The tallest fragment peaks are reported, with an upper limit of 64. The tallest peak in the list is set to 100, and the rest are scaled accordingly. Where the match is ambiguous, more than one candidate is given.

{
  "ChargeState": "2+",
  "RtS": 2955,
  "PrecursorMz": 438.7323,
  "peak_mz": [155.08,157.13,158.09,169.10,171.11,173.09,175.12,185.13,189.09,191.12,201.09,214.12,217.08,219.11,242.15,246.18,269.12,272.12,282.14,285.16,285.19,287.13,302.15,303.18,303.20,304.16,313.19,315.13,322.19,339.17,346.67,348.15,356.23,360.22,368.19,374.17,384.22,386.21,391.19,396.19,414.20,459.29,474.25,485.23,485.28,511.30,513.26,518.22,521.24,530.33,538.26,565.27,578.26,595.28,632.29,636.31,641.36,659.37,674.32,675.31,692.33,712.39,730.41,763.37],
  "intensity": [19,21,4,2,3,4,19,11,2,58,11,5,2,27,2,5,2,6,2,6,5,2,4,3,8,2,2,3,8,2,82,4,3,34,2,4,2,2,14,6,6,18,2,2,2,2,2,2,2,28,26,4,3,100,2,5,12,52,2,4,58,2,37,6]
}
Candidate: IAPGFSER
Chance of being right: 0.99
Lower-ranked matches: none
Mods: none
Elemental formula: C39H61N11O12
Monoisotopic mass: 875.4501 Da
Error: -0.1 ppm
Share of listed intensity explained: 50%
Bonds covered: 7 of 7
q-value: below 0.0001
Species: Ruegeria pomeroyi
Precursor neutral mass: 875.450 Da
Order not shown by the fragments: none
Assignments: int PG at 155.08 | a2 at 157.13 | y1-NH3 at 158.09 | int AP at 169.10 | y1 at 175.12 | b2 at 185.13 | int SE-CO at 189.09 | int SE at 217.08 | y2-NH3 at 287.13 | int PGF at 302.15 | y2 at 304.16 | y6++ at 346.67 | y3-NH3 at 374.17 | y3 at 391.19 | int PGFSE at 518.22 | y4-NH3 at 521.24 | y4 at 538.26 | y5-NH3 at 578.26 | y5 at 595.28 | y6-H2O at 674.32 | y6-NH3 at 675.31 | y6 at 692.33 | y7 at 763.37
Likely also present: FAEAVGGVK, 2+, precursor 439.24. Ions: b2 at 219.11 | y2 at 246.18 | y3 at 303.20 | b3 at 348.15 | y4 at 360.22 | y5 at 459.29 | y6 at 530.33 | y7 at 659.37 | y8 at 730.41

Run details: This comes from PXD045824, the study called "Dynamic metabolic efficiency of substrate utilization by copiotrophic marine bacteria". The study's record names Alteromonas macleodii and Ruegeria pomeroyi DSS-3. Sample details: strain: DSS-3; material: cells; medium: acetate. The digesting enzyme was trypsin. Spectra were acquired on Orbitrap Fusion.